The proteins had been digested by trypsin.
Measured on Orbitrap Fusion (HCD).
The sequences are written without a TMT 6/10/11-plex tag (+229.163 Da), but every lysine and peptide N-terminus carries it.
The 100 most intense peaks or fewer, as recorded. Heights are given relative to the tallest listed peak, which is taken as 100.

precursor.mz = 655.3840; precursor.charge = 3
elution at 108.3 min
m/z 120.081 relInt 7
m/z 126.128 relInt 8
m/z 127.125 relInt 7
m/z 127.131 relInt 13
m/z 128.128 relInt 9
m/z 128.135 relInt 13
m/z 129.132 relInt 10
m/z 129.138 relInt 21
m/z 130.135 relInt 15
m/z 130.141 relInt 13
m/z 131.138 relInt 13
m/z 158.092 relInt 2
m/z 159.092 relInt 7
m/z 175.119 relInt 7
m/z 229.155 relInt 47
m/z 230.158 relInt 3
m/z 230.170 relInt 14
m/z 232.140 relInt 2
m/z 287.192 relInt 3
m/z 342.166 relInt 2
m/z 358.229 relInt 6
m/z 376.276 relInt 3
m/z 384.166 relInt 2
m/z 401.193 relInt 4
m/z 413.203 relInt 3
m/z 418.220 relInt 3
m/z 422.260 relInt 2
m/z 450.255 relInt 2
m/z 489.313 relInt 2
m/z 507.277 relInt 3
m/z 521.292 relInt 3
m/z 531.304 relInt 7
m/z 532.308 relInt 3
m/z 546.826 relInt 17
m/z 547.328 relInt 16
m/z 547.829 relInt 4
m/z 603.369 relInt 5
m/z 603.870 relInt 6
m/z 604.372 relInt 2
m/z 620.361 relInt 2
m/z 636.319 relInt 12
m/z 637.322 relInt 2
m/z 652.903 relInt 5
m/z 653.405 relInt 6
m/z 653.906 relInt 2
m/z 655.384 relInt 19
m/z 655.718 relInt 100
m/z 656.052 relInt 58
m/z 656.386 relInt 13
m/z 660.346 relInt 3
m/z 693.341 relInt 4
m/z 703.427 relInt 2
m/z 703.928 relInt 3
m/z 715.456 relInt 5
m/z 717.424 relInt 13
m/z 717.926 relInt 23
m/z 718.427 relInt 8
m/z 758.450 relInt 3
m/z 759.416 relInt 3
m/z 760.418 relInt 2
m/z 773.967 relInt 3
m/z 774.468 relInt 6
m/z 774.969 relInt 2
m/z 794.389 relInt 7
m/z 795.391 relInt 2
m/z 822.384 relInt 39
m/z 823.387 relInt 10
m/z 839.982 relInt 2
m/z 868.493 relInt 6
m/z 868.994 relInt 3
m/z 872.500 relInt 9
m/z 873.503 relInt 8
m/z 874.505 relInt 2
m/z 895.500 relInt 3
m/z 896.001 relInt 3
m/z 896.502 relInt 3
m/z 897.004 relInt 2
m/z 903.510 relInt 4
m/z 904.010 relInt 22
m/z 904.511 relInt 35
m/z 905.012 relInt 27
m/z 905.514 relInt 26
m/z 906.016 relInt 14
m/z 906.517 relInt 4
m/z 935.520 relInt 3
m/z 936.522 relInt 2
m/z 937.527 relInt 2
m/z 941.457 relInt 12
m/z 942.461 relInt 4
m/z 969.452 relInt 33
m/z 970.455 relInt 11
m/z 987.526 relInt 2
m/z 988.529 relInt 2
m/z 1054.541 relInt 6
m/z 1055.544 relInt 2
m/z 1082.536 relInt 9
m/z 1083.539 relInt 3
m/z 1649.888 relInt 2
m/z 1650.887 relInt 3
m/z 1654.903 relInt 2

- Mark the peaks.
  175.119 -> y1, 232.140 -> y2, 418.220 -> y3, 531.304 -> y4, 660.346 -> y5, 759.416 -> y6, 872.500 -> y7, 987.526 -> y8, 287.192 -> b1, 450.255 -> b2, 507.277 -> b3, 620.361 -> b4, 489.313 -> b5++, 546.826 -> b6++, 603.369 -> b7++, 652.903 -> b8++, 717.424 -> b9++, 773.967 -> b10++, 158.092 -> y1-NH3, 401.193 -> y3-NH3, 422.260 -> a2, 655.384 -> precursor+++, 159.092 -> immonium W, 230.170 -> whole tag, 126.128 -> reporter ion, 127.125 -> reporter ion, 127.131 -> reporter ion, 128.128 -> reporter ion, 128.135 -> reporter ion, 129.132 -> reporter ion, 129.138 -> reporter ion, 130.135 -> reporter ion, 130.141 -> reporter ion, 131.138 -> reporter ion, 532.308 -> y4 iso1, 547.328 -> b6++ iso1, 547.829 -> b6++ iso2, 603.870 -> b7++ iso1, 604.372 -> b7++ iso2, 653.405 -> b8++ iso1, 653.906 -> b8++ iso2, 717.926 -> b9++ iso1, 718.427 -> b9++ iso2, 760.418 -> y6 iso1, 873.503 -> y7 iso1, 874.505 -> y7 iso2, 988.529 -> y8 iso1

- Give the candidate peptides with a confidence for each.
  GYGIKDIVEIWGR [very high]

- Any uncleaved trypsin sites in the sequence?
  The number of missed sites is 1: after K5.

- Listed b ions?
  b1, b2, b3, b4, b5, b6, b7, b8, b9 and b10.